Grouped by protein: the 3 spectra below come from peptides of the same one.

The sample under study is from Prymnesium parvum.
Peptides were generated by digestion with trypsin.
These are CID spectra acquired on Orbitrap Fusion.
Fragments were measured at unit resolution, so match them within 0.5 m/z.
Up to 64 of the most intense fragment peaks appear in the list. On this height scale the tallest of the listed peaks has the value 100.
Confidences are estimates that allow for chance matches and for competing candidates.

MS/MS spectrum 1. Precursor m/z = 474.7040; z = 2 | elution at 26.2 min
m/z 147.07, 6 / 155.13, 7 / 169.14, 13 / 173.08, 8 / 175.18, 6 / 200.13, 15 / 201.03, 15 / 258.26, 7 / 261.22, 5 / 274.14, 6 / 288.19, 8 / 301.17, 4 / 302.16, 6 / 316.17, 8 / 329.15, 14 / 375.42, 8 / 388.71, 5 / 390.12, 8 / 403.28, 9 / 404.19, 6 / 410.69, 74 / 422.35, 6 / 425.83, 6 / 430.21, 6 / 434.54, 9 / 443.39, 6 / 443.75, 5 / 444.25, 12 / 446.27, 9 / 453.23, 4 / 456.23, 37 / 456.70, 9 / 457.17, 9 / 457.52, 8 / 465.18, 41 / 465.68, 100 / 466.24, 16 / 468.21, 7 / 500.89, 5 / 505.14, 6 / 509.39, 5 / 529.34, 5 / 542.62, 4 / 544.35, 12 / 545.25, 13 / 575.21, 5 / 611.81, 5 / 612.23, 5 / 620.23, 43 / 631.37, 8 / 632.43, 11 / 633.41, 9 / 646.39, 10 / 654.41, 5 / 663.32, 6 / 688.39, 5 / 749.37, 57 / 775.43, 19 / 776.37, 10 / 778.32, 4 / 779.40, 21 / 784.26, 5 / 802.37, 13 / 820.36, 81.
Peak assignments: y1 147.07, b3 200.13, a4 301.17, y2-NH3 316.17, b4 329.15, y6++ 375.42, y3 390.12, y7++ 410.69, b5 444.25, y8++ 446.27, prec-H2O++ 465.68, y5 620.23, y6 749.37, b8-H2O 784.26, b8 or y7-H2O 802.37, y7 820.36
Possible identities: {"GAAEDDGWK": "99%"}

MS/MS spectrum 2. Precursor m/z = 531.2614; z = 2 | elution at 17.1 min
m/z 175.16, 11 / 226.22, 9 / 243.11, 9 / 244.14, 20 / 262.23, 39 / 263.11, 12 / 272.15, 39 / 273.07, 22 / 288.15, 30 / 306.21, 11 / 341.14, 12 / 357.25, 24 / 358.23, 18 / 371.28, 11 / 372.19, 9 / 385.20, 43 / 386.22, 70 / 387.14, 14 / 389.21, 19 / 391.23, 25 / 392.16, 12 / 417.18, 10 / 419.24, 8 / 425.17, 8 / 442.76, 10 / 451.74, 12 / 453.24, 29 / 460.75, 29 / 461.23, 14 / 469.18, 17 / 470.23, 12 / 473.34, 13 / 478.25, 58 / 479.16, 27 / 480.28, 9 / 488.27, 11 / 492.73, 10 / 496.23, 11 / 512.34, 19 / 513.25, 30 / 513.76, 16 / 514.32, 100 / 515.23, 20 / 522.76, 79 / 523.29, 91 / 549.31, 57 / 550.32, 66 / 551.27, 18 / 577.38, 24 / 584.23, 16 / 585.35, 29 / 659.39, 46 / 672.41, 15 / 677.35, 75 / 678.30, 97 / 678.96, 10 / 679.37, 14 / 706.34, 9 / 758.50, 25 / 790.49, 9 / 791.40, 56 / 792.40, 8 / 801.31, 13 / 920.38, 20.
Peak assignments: y1 175.16, a3 or y2-H2O 244.14, y2 262.23, b3 272.15, a4 357.25, b4 385.20, y3 391.23, y4-NH3 461.23, y4 478.25, b5 513.25, y5 549.31, b6 584.23, y6 677.35, y7 790.49
Possible identities: {"AAEIQASESR": "99%"}

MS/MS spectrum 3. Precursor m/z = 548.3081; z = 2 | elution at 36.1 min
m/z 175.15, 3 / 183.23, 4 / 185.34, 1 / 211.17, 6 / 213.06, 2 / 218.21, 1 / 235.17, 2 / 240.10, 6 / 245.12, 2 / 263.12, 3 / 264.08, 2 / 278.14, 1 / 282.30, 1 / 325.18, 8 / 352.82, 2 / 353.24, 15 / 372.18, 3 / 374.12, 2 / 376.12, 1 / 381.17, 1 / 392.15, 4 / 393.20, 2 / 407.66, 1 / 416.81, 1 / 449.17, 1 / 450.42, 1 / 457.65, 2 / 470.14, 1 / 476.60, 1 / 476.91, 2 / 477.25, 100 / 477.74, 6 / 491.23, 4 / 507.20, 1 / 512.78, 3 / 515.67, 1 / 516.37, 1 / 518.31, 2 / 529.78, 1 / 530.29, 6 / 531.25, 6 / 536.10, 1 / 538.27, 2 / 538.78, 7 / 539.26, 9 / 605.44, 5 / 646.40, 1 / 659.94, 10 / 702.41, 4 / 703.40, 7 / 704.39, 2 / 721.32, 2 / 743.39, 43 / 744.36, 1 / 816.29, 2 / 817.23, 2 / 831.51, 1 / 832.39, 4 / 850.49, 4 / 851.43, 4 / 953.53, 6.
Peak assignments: b3 240.10, a4 325.18, b4 353.24, y9++ 372.18, y11++ 477.25, y12++ 512.78, prec-H2O++ 539.26, b9-H2O 702.41, y9 743.39, y9 13C 744.36, y11 953.53
Possible identities: {"AAPLPGAAAAASK": "99%"}

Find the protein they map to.
RanBP2-type domain-containing protein (AB1Y20_002704, A0AB34JA39).

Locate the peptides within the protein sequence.
AAEIQASESR (381-390), GAAEDDGWK (393-401), AAPLPGAAAAASK (411-423).

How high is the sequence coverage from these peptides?
The peptides cover 32 of the 440 residues, i.e. 7%.